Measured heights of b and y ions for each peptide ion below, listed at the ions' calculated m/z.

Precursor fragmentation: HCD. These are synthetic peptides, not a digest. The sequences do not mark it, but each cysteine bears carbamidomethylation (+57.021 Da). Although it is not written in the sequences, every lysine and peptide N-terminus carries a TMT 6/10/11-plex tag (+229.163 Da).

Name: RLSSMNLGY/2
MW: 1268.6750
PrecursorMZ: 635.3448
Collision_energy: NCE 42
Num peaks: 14
182.081 45 y_1
239.103 25 y_2
337.213 20 b_4^2+
386.271 18 b_1
402.734 17 b_5^2+
459.755 100 b_6^2+
516.297 5 b_7^2+
544.808 9 b_8^2+
586.387 4 b_3
673.419 23 b_4
804.460 33 b_5
918.503 97 b_6
1031.587 3 b_7
1088.608 4 b_8

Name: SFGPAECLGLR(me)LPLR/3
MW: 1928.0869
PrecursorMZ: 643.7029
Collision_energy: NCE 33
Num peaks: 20
175.119 100 y_1
317.202 20 b_1
334.732 2 y_5^2+
385.256 21 y_3
391.274 2 y_6^2+
464.271 9 b_2
476.327 4 y_8^2+
498.340 18 y_4
521.292 32 b_3
556.342 30 y_9^2+
689.382 25 b_5
704.908 6 y_12^2+
716.384 12 b_11^2+
733.419 10 y_13^2+
772.926 8 b_12^2+
806.953 9 y_14^2+
818.425 36 b_6
877.995 30 b_14^2+
978.455 13 b_7
1148.561 6 b_9

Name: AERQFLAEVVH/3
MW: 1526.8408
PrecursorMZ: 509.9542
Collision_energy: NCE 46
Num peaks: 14
156.077 100 y_1
255.145 4 y_2
293.679 5 b_3^2+
301.207 5 b_1
357.708 4 b_4^2+
430.250 6 b_2
431.243 9 b_5^2+
487.785 13 b_6^2+
523.303 14 b_7^2+
586.351 5 b_3
587.825 20 b_8^2+
974.562 2 b_6
1045.599 2 b_7
1174.642 4 b_8

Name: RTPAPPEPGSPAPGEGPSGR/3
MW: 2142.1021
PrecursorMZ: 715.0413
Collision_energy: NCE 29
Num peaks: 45
175.119 5 y_1
232.140 2 y_2
244.163 2 b_2^2+
328.208 8 b_4^2+
376.734 27 b_5^2+
378.685 40 y_8^2+
386.271 3 b_1
414.204 5 y_9^2+
416.225 5 y_4
425.261 14 b_6^2+
462.730 17 y_10^2+
473.247 35 y_5
487.319 2 b_2
489.782 100 b_7^2+
506.246 6 y_11^2+
538.309 11 b_8^2+
566.819 17 b_9^2+
583.283 39 y_13^2+
602.289 3 y_6
610.335 45 b_10^2+
655.409 23 b_4
658.862 6 b_11^2+
659.311 9 y_7
694.380 40 b_12^2+
696.331 4 y_15^2+
744.857 31 y_16^2+
752.462 2 b_5
756.363 76 y_8
771.417 4 b_14^2+
827.401 14 y_9
835.939 24 b_15^2+
864.449 6 b_16^2+
924.453 64 y_10
956.492 2 b_18^2+
978.557 51 b_7
985.003 3 b_19^2+
1011.485 9 y_11
1068.507 14 y_12
1132.631 6 b_9
1165.560 69 y_13
1219.663 14 b_10
1294.602 6 y_14
1387.753 6 b_12
1391.655 11 y_15
1488.708 4 y_16

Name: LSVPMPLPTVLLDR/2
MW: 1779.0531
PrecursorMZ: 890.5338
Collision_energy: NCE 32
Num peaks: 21
175.119 23 y_1
290.146 1 y_2
343.254 23 b_1
403.230 1 y_3
430.286 45 b_2
516.314 2 y_4
529.355 71 b_3
626.407 2 b_4
757.448 16 b_5
813.483 7 y_7
926.567 1 y_8
967.585 14 b_7
1023.620 17 y_9
1154.660 4 y_10
1165.685 1 b_9
1251.713 100 y_11
1264.754 2 b_10
1350.781 9 y_12
1377.838 1 b_11
1437.813 22 y_13
1605.949 9 b_13